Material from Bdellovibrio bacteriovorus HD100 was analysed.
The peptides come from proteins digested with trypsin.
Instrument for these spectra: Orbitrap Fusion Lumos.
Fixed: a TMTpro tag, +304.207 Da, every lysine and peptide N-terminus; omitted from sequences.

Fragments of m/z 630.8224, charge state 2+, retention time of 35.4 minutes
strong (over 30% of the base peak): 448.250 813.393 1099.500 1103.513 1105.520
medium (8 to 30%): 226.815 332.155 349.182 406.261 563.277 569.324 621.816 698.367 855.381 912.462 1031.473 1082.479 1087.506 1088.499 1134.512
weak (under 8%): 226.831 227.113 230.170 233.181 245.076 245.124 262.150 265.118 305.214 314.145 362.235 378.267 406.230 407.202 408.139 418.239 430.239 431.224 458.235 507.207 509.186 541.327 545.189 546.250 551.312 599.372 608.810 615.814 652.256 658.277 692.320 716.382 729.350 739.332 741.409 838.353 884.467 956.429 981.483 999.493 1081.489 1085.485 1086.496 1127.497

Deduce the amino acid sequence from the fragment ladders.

From precursor m/z 630.8224 and charge 2+, the neutral mass comes to 1259.630 Da.

y series (read from the C-terminus; start 19.018, water plus a proton):
y2 262.150: +243.132 = tentatively R + S, order unknown
y3 349.182: +87.032 = S
y4 448.250: +99.068 = V
y5 563.277: +115.027 = D
y6 692.320: +129.043 = E
y7 855.381: +163.061 = Y
Remaining mass between the last y ion and MH+: 405.26 = T with the terminal +304.21

From a start of one proton (1.007), the b ions read from the N-terminal end:
b1 406.261: +405.254 = T with the terminal +304.21
b2 569.324: +163.063 = Y
b3 698.367: +129.043 = E
b4 813.393: +115.026 = D
b5 912.462: +99.069 = V
b6 999.493: +87.031 = S
Step from the final b ion to the whole peptide (MH+ - H2O): 243.13 = tentatively R + S, order unknown

That gives TYEDVS[243.132 Da]; these steps do not settle the rest.

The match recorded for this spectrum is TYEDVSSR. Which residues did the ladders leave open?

243.132 = SR (calculated 243.133)
The peptide's calculated mass is 1259.632 Da.

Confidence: 99%
Peaks accounted for:
448.250  y4
813.393  b4
563.277  y5
698.367  b3
621.816  precursor-H2O 2+
855.381  y7
332.155  y3-NH3
912.462  b5
349.182  y3
569.324  b2
406.261  b1
245.124  y2-NH3
430.239  y4-H2O
408.139  int YED
999.493  b6
981.483  b6-H2O
262.150  y2
546.250  y5-NH3
692.320  y6
431.224  y4-NH3
305.214  tag ion
884.467  a5
541.327  a2
378.267  a1
838.353  y7-NH3
507.207  int YEDV
551.312  b2-H2O
245.076  int ED